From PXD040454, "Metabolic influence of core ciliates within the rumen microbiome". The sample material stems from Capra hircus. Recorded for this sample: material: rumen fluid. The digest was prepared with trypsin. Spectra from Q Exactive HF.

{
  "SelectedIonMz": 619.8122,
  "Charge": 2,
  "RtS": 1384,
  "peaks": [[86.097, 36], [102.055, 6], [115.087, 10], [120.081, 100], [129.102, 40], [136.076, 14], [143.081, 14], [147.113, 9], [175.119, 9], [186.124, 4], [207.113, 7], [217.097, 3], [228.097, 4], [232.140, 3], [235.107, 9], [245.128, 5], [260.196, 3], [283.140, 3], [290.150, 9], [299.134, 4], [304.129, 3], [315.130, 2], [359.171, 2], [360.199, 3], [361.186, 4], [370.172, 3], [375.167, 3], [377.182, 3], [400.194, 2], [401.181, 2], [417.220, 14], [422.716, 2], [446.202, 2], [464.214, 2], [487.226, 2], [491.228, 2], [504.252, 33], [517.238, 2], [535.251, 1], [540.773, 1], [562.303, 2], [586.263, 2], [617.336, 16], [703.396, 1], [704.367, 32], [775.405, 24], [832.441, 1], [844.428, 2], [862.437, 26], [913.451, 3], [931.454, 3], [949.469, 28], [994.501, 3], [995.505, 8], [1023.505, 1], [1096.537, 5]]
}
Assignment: AAFSSASISGGAGR
Posterior probability: 0.99
Alternatives: none in contention
Elemental formula: C51H83N17O19
Calculated monoisotopic mass: 1237.6051 Da
Error: +3.8 ppm
Intensity explained: 75%
Backbone bonds with an ion: 11 of 13
Precursor neutral mass: 1237.610 Da
Order taken from the database: G11-A12
Peak identities:
ion	m/z
immonium L/I	86.10
a2	115.09
immonium F	120.08
b2	143.08
y1	175.12
int(FS-CO)	207.11
int(FS-H2O)	217.10
y2	232.14
int(FS)	235.11
b3	290.15
b4-H2O	359.17
y4	360.20
b4	377.18
y5-NH3	400.19
y5	417.22
y10-H2O(2+)	422.72
b5-H2O	446.20
b5	464.21
y6-NH3	487.23
y6	504.25
b6-H2O	517.24
b6	535.25
y7	617.34
y8	704.37
y9	775.41
y10-H2O	844.43
y10	862.44
y11-H2O	931.45
y11	949.47
y12	1096.54